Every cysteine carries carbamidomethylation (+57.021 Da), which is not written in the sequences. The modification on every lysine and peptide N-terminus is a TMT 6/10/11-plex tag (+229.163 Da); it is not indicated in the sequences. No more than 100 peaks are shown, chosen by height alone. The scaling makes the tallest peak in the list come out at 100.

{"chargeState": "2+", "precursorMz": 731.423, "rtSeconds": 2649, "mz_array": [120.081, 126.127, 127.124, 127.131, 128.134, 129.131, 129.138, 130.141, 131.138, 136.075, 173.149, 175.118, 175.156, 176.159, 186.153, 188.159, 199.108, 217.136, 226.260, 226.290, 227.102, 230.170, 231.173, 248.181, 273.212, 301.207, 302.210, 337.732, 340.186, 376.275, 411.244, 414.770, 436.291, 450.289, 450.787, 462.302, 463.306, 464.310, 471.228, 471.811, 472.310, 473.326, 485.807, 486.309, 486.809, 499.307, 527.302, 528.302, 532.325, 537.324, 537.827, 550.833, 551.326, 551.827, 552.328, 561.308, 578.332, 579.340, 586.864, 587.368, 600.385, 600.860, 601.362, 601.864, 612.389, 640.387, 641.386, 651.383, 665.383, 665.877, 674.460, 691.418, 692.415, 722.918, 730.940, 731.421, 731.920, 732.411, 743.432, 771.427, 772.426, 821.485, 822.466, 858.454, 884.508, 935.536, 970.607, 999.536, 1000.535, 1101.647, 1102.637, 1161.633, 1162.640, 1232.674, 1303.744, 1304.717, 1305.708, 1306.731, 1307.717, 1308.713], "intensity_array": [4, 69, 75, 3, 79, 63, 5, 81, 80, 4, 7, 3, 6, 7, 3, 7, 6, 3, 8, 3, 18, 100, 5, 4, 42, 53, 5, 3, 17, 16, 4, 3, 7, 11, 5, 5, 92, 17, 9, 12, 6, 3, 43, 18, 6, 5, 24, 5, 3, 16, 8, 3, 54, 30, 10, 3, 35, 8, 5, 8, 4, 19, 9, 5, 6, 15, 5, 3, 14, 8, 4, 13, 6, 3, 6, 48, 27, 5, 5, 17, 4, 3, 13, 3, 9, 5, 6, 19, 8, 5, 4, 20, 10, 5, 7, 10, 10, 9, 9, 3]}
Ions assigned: 126.127 tag reporter, 127.124 tag reporter, 127.131 tag reporter, 128.134 tag reporter, 129.131 tag reporter, 129.138 tag reporter, 130.141 tag reporter, 131.138 tag reporter, 199.108 internal-PE-CO, 227.102 internal-PE, 230.170 cleaved tag, 231.173 cleaved tag isotope, 273.212 a_1, 301.207 b_1, 302.210 b_1 isotope, 340.186 internal-PEI, 376.275 y_1, 463.306 y_2, 464.310 y_2 isotope, 471.228 internal-PEIM, 499.307 a_3, 527.302 b_3, 528.302 b_3 isotope, 561.308 y_3-NH3, 578.332 y_3, 579.340 y_3 isotope, 612.389 a_4, 640.387 b_4, 641.386 b_4 isotope, 691.418 y_4, 692.415 y_4 isotope, 731.421 precursor^2, 731.920 precursor^2 isotope, 743.432 a_5, 771.427 b_5, 772.426 b_5 isotope, 822.466 y_5, 884.508 b_6, 935.536 y_6, 999.536 b_7, 1000.535 b_7 isotope, 1161.633 y_8, 1162.640 y_8 isotope
Proposed sequence: APEIMLN[Deamidated]SK
Confidence in the match: 0.99
Chemical formula: C59[13C]8H114N12[15N]2O19S
Calculated mass: 1460.8314 Da
Share of listed intensity explained: 71%
Neutral mass: 1460.831 Da

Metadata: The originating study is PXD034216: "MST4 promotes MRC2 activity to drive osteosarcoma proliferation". The sample under study is from Homo sapiens. The proteins were cleaved with trypsin. Run on Orbitrap Fusion, fragmented with HCD.